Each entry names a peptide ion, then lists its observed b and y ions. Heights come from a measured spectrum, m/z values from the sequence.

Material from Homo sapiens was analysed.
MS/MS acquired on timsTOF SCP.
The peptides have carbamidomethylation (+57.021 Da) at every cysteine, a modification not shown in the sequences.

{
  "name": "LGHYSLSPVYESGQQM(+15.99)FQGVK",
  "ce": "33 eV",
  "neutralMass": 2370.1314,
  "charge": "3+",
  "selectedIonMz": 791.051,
  "masses": [303.203, 428.222, 431.261, 477.756, 491.245, 519.755, 558.267, 559.287, 563.271, 578.330, 623.809, 627.793, 671.351, 695.836, 709.324, 725.365, 758.383, 758.859, 759.865, 823.894, 853.424, 855.436, 897.412, 907.443, 954.504, 970.946, 981.482, 1034.975, 1038.504, 1063.486, 1113.020, 1117.568, 1125.536, 1254.578],
  "heights": [396, 733, 426, 893, 821, 863, 556, 627, 958, 662, 668, 502, 532, 538, 999, 290, 431, 53, 644, 544, 390, 272, 431, 615, 384, 556, 538, 544, 615, 668, 372, 260, 384, 319],
  "annotation": ["y3", "b8^2", "y4", "b9^2", "y8^2", "y9^2", "b5", "b10^2", "y10^2", "y5", "b11^2", "y11^2", "b6", "b13^2", "y12^2", "y6", "b7", "y13^2", "b14^2", "b15^2", "y7", "b8", "b16^2", "y16^2", "b9", "b17^2", "y8", "b18^2", "y9", "b19^2", "b20^2", "b10", "y10", "y11"]
}

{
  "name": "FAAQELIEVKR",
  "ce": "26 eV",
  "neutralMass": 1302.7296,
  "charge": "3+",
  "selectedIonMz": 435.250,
  "masses": [219.113, 290.150, 303.214, 322.708, 402.282, 418.208, 443.771, 531.325, 543.319, 547.251, 578.838, 644.409, 757.493, 773.419, 886.536],
  "heights": [277, 125, 633, 413, 701, 413, 528, 999, 596, 120, 476, 324, 460, 293, 476],
  "annotation": ["b2", "b3", "y2", "y5^2", "y3", "b4", "y7^2", "y4", "y9^2", "b5", "y10^2", "y5", "y6", "b7", "y7"]
}

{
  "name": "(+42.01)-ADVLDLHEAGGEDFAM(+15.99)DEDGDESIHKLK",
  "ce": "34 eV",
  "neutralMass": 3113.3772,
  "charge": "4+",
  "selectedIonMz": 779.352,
  "masses": [229.082, 328.150, 513.783, 525.351, 571.296, 669.345, 766.849, 802.367, 875.901, 933.415, 1223.527, 1364.596],
  "heights": [892, 542, 385, 228, 999, 328, 792, 549, 307, 428, 657, 321],
  "annotation": ["b2", "b3", "y9^2", "y4", "y10^2", "b6", "y13^2", "y14^2", "y15^2", "y16^2", "y22^2", "b13"]
}

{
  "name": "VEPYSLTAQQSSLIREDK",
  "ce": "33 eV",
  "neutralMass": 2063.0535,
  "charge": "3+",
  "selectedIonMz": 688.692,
  "masses": [262.140, 391.182, 489.234, 547.283, 602.320, 660.367, 688.362, 689.350, 744.904, 788.420, 860.484, 869.952, 918.479, 947.516, 983.000, 1204.584],
  "heights": [304, 256, 315, 201, 373, 285, 501, 593, 274, 355, 209, 205, 999, 139, 417, 340],
  "annotation": ["y2", "y3", "b4", "y4", "y10^2", "y5", "y12^2", "b6", "y13^2", "y14^2", "y7", "y15^2", "y16^2", "y8", "y17^2", "b11"]
}

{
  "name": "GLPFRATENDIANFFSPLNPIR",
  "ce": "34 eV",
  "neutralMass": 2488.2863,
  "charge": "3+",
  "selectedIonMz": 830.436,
  "masses": [385.256, 499.299, 545.806, 551.270, 643.330, 709.436, 773.886, 796.468, 872.462, 943.536, 1216.640, 1285.654],
  "heights": [406, 626, 610, 643, 728, 584, 787, 533, 999, 296, 660, 754],
  "annotation": ["y3", "y4", "y9^2", "b10^2", "b12^2", "y6", "b14^2", "y7", "b8", "y8", "y21^2", "b12"]
}

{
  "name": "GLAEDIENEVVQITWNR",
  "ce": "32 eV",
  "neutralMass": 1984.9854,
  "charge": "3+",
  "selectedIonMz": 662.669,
  "masses": [289.162, 371.193, 475.241, 486.219, 576.289, 599.304, 689.373, 817.432, 842.389, 916.500, 971.432, 1015.568, 1070.500, 1297.627, 1697.838],
  "heights": [445, 873, 423, 55, 620, 758, 999, 752, 252, 428, 280, 702, 258, 285, 49],
  "annotation": ["y2", "b4", "y3", "b5", "y4", "b6", "y5", "y6", "b8", "y7", "b9", "y8", "b10", "b12", "b15"]
}

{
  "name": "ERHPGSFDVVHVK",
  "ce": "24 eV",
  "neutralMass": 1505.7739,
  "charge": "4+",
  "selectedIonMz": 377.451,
  "masses": [246.181, 286.151, 289.146, 332.662, 383.240, 406.196, 422.240, 423.210, 463.709, 465.756, 482.309, 494.267, 513.244, 520.263, 562.778, 577.284, 581.377, 664.316, 696.404, 843.472, 926.411, 1025.480, 1377.739],
  "heights": [221, 932, 320, 999, 924, 450, 225, 899, 699, 458, 803, 470, 524, 329, 500, 416, 370, 524, 475, 191, 212, 166, 37],
  "annotation": ["y2", "b2", "b5^2", "b6^2", "y3", "b7^2", "y7^2", "b3", "b8^2", "y8^2", "y4", "y9^2", "b9^2", "b4", "b10^2", "b5", "y5", "b6", "y6", "y7", "b8", "b9", "y12"]
}

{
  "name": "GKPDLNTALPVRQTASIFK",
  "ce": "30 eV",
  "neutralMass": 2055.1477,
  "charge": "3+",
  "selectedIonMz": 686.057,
  "masses": [294.181, 494.297, 565.334, 665.896, 773.441, 829.983, 881.994, 887.497, 910.499, 936.023],
  "heights": [234, 376, 410, 358, 372, 176, 396, 420, 327, 999],
  "annotation": ["y2", "y4", "y5", "y12^2", "y14^2", "y15^2", "b17^2", "y16^2", "b9", "y17^2"]
}

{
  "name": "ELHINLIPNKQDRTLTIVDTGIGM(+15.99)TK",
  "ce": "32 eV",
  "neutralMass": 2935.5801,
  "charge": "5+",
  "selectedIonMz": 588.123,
  "masses": [283.154, 362.189, 380.193, 395.196, 417.248, 452.217, 493.277, 565.301, 607.320, 622.323, 720.404, 723.371, 833.488, 838.398, 937.466, 944.026, 1000.568],
  "heights": [825, 331, 757, 468, 725, 620, 252, 552, 541, 358, 999, 131, 305, 184, 189, 110, 615],
  "annotation": ["y5^2", "y7^2", "b3", "y3", "b7^2", "y4", "b4", "y5", "b5", "y6", "b6", "y7", "b7", "y8", "y9", "b16^2", "b17^2"]
}